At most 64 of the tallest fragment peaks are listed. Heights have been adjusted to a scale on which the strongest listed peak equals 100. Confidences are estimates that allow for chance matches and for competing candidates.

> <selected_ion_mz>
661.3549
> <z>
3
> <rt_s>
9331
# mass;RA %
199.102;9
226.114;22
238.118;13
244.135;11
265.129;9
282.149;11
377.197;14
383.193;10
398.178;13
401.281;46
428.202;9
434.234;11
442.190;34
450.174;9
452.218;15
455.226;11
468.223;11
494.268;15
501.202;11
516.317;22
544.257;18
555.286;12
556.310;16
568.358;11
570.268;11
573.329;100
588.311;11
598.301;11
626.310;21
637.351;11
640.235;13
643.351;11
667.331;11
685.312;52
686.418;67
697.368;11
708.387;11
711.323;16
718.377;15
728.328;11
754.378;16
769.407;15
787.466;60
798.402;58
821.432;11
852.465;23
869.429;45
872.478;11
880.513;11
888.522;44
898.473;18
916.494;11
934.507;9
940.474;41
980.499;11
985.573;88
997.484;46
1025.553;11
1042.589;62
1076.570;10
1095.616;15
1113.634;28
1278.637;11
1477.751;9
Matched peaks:
| m/z | ion |
|---|---|
| 226.114 | b2-H2O |
| 401.281 | y3 |
| 442.190 | int PAASD |
| 516.317 | y4 |
| 556.310 | y5-NH3 |
| 573.329 | y5 |
| 598.301 | b13++ |
| 685.312 | b7 |
| 686.418 | y6 |
| 787.466 | y7 |
| 798.402 | b8 |
| 821.432 | y17++ |
| 869.429 | b9 |
| 888.522 | y8 |
| 940.474 | b10 |
| 985.573 | y9 |
| 997.484 | b11 |
| 1025.553 | y10-NH3 |
| 1042.589 | y10 |
| 1095.616 | y11-H2O |
| 1113.634 | y11 |
| 1278.637 | b14-H2O |
Peptide: DKPAASDIAAGPTTLGDLLR, 99%
PTMs: none
Molecular formula: C85H144N24O30
Monoisotopic mass: 1981.0480 Da
Precursor mass error: -2.6 ppm
Share of listed intensity explained: 63%
Cleavages seen: 12 of 19
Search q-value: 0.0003
Observed mass: 1981.043 Da
Order taken from the database: D1-P3, A4-D7, L18-R20

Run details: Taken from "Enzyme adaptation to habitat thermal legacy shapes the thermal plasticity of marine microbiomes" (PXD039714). Protein cleavage by trypsin. Spectra were acquired on TripleTOF 5600.